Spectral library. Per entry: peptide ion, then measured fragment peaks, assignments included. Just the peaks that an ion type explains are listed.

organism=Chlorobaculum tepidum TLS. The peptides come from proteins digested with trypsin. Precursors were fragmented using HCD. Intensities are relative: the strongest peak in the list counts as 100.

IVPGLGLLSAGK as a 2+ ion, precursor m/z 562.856
185.165 43 a2
204.134 9 y2
213.160 14 b2
268.166 14 internal-PGL
275.171 7 y3
325.187 5 internal-PGLG
362.204 14 y4
438.271 9 internal-PGLGL
447.774 5 y10-H2O²⁺
456.779 100 y10²⁺
475.288 13 y5
551.355 5 internal-PGLGLL
588.371 5 y6
645.393 33 y7
758.476 20 y8
815.498 51 y9
894.543 3 y10-H2O
912.550 63 y10
Confidence: high, 99%

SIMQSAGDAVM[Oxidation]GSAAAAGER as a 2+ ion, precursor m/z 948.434
201.123 62 b2
244.091 18 internal-AGD
432.219 29 y4
503.259 32 y5
574.294 23 y6
645.331 25 y7
789.386 78 y9
872.421 100 y10-CH4SO
936.421 55 y10
971.493 49 y11-CH4SO
1035.486 25 y11
1042.526 54 y12-CH4SO
1106.524 28 y12
1214.576 95 y14-CH4SO
1278.573 25 y14
1285.614 36 y15-CH4SO
1372.647 88 y16-CH4SO
1436.629 26 y16
Confidence: high, 99%

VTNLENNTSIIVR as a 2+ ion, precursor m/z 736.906
183.113 25 b2-H2O
200.139 26 internal-NL-CO
201.123 26 b2
215.139 6 internal-LE-CO
216.098 31 internal-TN
228.134 14 internal-NL
243.134 8 internal-LE
274.187 17 y2
297.156 43 b3-H2O
315.166 22 b3
329.183 11 internal-TNL
357.177 8 internal-NLE
387.271 26 y3
500.354 8 y4
587.388 21 y5
688.435 27 y6
802.477 37 y7
899.499 13 y8-NH3
916.520 76 y8
1027.557 11 y9-H2O
1045.563 100 y9
1158.649 27 y10
1272.690 25 y11
1273.688 25 y11 isotope
1373.743 6 y12
Confidence: high, 99%

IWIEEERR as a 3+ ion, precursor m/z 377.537
215.139 15 internal-IE-CO
230.635 19 y3²⁺
243.134 11 internal-IE
272.175 80 a2
286.150 7 y4-H2O²⁺
295.156 24 y4²⁺
300.170 10 b2
314.193 9 y2-NH3
331.220 16 y2
350.673 7 y5-H2O²⁺
359.677 24 y5²⁺
416.220 100 y6²⁺
443.236 10 y3-NH3
460.263 6 y3
500.748 11 y7-NH3²⁺
509.259 66 y7²⁺
544.236 9 internal-EEER
572.279 27 y4-NH3
589.306 8 y4
700.338 6 y5-H2O
701.321 50 y5-NH3
718.347 25 y5
814.404 17 y6-NH3
Confidence: high, 99%